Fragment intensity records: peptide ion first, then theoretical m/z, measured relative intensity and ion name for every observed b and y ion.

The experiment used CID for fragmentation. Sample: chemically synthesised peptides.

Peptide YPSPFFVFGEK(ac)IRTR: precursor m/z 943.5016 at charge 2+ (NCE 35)
276.167 4 y2
348.155 5 b3
432.268 4 y3
524.799 3 y8(2+)
545.352 4 y4
574.333 6 y9(2+)
592.277 4 b5
647.867 12 y10(2+)
671.329 4 b11(2+)
715.457 22 y5
721.401 11 y11(2+)
739.345 9 b6
769.928 72 y12(2+)
805.922 5 b13(2+)
813.444 100 y13(2+)
838.413 12 b7
844.500 7 y6
856.446 10 b14(2+)
861.970 28 y14(2+)
901.521 28 y7
985.482 6 b8
1042.503 2 b9
1048.590 20 y8
1147.658 9 y9
1171.546 9 b10
1294.727 12 y10
1341.651 2 b11
1441.795 2 y11
1454.735 8 b12
1538.848 5 y12
1610.837 9 b13
1625.880 5 y13
1711.884 15 b14

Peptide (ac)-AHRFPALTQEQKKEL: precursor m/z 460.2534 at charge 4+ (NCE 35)
204.111 4 b3(2+)
251.114 3 b2
277.645 11 b4(2+)
312.840 2 b8(3+)
323.200 5 y5(2+)
326.172 3 b5(2+)
361.690 20 b6(2+)
389.239 3 y3
407.215 10 b3
418.232 10 b7(2+)
428.910 29 y11(3+)
441.226 2 b11(3+)
451.751 10 y7(2+)
468.756 4 b8(2+)
477.933 3 y12(3+)
502.275 9 y8(2+)
517.334 5 y4
526.623 8 b13(3+)
529.967 28 y13(3+)
532.785 8 b9(2+)
554.283 13 b4
558.817 21 y9(2+)
569.637 32 b14(3+)
575.653 100 y14(3+)
594.335 13 y10(2+)
597.307 14 b10(2+)
642.862 28 y11(2+)
645.393 2 y5
661.336 2 b11(2+)
716.396 3 y12(2+)
722.373 4 b6
725.383 2 b12(2+)
774.436 1 y6
789.431 2 b13(2+)
835.457 4 b7

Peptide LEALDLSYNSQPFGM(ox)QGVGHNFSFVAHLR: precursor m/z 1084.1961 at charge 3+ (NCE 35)
314.171 1 b3
425.262 3 y3
427.255 1 b4
496.299 6 y4
542.282 5 b5
545.793 3 y9(2+)
595.367 2 y5
614.323 2 y10(2+)
642.833 4 y11(2+)
655.366 4 b6
692.368 2 y12(2+)
720.878 4 y13(2+)
742.398 4 b7
784.908 2 y14(2+)
829.468 6 y7
858.425 3 y15(2+)
886.936 14 y16(2+)
905.461 4 b8
960.470 5 y17(2+)
976.536 14 y8
1008.997 100 y18(2+)
1019.504 8 b9
1073.026 2 y19(2+)
1090.579 4 y9
1106.536 2 b10
1116.542 19 y20(2+)
1138.026 6 b21(2+)
1173.563 33 y21(2+)
1211.560 2 b22(2+)
1227.638 2 y10
1234.595 7 b11
1255.095 20 y22(2+)
1284.660 4 y11
1298.611 67 y23(2+)
1328.610 6 b24(2+)
1331.648 2 b12
1355.153 28 y24(2+)
1378.145 3 b25(2+)
1383.728 1 y12
1412.667 33 y25(2+)
1413.663 8 b26(2+)
1440.750 2 y13
1469.209 4 y26(2+)
1478.716 2 b13
1482.193 3 b27(2+)
1504.727 14 y27(2+)
1535.738 1 b14
1538.735 4 b28(2+)
1568.808 1 y14